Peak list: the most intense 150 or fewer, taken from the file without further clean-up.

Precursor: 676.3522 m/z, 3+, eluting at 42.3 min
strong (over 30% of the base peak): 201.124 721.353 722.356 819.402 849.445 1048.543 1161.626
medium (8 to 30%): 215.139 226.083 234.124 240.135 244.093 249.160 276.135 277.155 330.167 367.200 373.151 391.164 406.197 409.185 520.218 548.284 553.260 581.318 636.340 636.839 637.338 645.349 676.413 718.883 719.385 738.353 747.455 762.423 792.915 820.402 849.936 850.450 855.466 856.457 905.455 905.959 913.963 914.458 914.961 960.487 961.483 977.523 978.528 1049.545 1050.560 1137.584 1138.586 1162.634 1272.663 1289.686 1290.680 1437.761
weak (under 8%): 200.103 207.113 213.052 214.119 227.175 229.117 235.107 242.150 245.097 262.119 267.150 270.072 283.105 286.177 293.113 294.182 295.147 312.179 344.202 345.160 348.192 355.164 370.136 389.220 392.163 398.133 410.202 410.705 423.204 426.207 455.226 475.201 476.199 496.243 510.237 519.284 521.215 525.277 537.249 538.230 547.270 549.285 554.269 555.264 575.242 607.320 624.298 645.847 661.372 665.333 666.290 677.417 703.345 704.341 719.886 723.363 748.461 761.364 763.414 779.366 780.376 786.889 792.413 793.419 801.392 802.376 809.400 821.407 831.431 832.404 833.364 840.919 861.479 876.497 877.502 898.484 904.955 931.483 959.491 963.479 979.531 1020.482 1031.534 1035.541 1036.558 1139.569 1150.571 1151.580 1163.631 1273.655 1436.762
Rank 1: TVENFFQLAQKPAGEGYK [fairly high]
Modifications: none
Calculated mass: 2026.0160 Da
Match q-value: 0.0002
Protein: Peptidyl-prolyl cis-trans isomerase (LOC113521595, A0A6J1X7S0)
Residues: 58-75
Measured neutral mass: 2026.035 Da
Order not fixed by the main ion series: G16-K18
Assigned peaks:
y3: 367.200
y4: 496.243
y5: 553.260
y6: 624.298
y7: 721.353
y8: 849.445
y9: 977.523
y10: 1048.543
y11: 1161.626
y11^2+: 581.318
y12: 1289.686
y12^2+: 645.349
y13: 1436.762
y13^2+: 718.883
y14^2+: 792.413
y16^2+: 913.963
y17^2+: 963.479
b2: 201.124
b3: 330.167
b6: 738.353
y7-H2O: 703.345
y8-H2O: 831.431
y9-H2O: 959.491
y9-NH3: 960.487
y10-NH3: 1031.534
y12-NH3: 1272.663
y12-H2O^2+: 636.340
y12-NH3^2+: 636.839
y15-NH3^2+: 840.919
y16-H2O^2+: 904.955
y16-NH3^2+: 905.455
b4-H2O: 426.207
internal-AQ: 200.103
internal-EN-H2O: 226.083
internal-VE: 229.117
internal-NF-CO: 234.124
internal-QL: 242.150
internal-EN: 244.093
internal-NF: 262.119
internal-FF-CO: 267.150
internal-FQ: 276.135
internal-FF: 295.147
internal-PAGE: 355.164
internal-ENF-H2O: 373.151
internal-FQL: 389.220
internal-ENF: 391.164
internal-NFF: 409.185
internal-FFQ: 423.204
internal-NFFQ: 537.249
internal-ENFF: 538.230
internal-EN 13C: 245.097
internal-ENF 13C: 392.163
y5 13C: 554.269
y12-NH3^2+ 13C: 637.338
y12^2+ 13C: 645.847
y13^2+ 13C: 719.385
y13^2+ 13C2: 719.886
y7 13C: 722.356
y7 13C2: 723.363
y14^2+ 13C: 792.915
y14^2+ 13C2: 793.419
y8 13C: 850.450
y16-NH3^2+ 13C: 905.959
y16^2+ 13C: 914.458
y16^2+ 13C2: 914.961
y9-NH3 13C: 961.483
y9 13C: 978.528
y9 13C2: 979.531
y10 13C: 1049.545
y11 13C: 1162.634
y11 13C2: 1163.631
y12 13C: 1290.680
Probably co-isolated: SLDSSVTIPFER, charge 2, m/z 675.85; its peaks: y4 548.284, y5 661.372, y7 861.479, y10 1150.571

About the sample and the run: Sample origin: Galleria mellonella. Conditions of this sample: material: saliva; time: larva; medium: beeswax. The protease here was trypsin. These spectra were measured on Q Exactive HF.